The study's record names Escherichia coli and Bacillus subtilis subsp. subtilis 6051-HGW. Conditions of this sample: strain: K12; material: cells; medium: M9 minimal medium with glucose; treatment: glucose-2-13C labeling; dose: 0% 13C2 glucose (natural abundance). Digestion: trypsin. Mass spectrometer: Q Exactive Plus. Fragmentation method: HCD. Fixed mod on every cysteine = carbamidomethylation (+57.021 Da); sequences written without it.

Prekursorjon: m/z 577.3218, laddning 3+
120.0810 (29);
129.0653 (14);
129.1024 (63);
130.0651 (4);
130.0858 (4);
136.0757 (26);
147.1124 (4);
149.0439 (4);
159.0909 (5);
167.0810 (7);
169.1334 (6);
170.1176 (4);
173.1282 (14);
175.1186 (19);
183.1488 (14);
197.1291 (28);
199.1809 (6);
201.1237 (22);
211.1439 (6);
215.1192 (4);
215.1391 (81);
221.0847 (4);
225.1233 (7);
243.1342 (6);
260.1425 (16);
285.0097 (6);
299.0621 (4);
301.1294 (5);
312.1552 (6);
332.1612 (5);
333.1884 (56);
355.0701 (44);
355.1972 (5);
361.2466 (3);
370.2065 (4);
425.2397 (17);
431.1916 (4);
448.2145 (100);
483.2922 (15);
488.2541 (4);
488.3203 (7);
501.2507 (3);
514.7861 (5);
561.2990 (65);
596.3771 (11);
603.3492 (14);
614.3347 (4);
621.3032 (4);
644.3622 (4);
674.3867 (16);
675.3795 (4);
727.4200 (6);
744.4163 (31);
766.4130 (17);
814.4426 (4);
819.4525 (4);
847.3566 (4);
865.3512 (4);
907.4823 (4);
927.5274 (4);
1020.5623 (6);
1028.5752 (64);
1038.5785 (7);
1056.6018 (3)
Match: EISLMKPGSLLIN(deam)ASR
ID confidence: 99%
Modified residues: deamidation on N13; Chemical formula: C75H132N20O24S; Monoisotopic mass: 1728.9444 Da; Bond coverage: 8 of 15; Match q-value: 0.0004; Protein: D-3-phosphoglycerate dehydrogenase (serA, P0A9T2); Measured neutral mass: 1728.944 Da
Annotation:
y1 175.1186
y3 333.1884
y4 448.2145
y5 561.2990
y6 674.3867
y10 1028.5752
y10++ 514.7861
y12++ 644.3622
y14++ 744.4163
b2 243.1342
y4-NH3 431.1916
b2-H2O 225.1233
b3-H2O 312.1552
b4-H2O 425.2397
a2 215.1391
int. IS-CO 173.1282
int. IS 201.1237
int. MK 260.1425
int. SLM 332.1612
int. PGSL 355.1972
int. KPGS 370.2065